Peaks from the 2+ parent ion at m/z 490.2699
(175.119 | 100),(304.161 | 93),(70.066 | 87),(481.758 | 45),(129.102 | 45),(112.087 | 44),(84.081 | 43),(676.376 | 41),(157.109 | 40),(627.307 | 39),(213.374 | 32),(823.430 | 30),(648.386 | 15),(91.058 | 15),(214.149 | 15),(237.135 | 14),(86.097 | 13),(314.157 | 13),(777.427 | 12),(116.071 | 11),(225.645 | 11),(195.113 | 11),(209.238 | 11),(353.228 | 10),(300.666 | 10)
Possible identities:
1. RPVPPEQ[Deamidated]R: 0.99
Elemental formula: C42H70N14O13
Theoretical neutral mass: 978.5247 Da
Precursor error: +0.6 ppm
Bond coverage: 5 of 7
Fragment ions: 175.119 y1; 304.161 y2; 627.307 y5; 314.157 y5++; 823.430 y7; 353.228 b3; 225.645 b4++; 676.376 b6; 157.109 y1-H2O; 237.135 b2-NH3; 648.386 a6; 481.758 parent-NH3++; 195.113 int(PP); 70.066 immonium P; 112.087 immonium R-NH3

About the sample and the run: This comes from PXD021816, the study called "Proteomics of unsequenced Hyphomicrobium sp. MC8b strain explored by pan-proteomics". Taxonomy: Hyphomicrobium sp. MC8b. The sample: strain: MC8b; material: cells; medium: mineral minimal medium; time: exponential phase; genome: PRJEB40967. Protease for the digest: trypsin. Instrument = Q Exactive HF.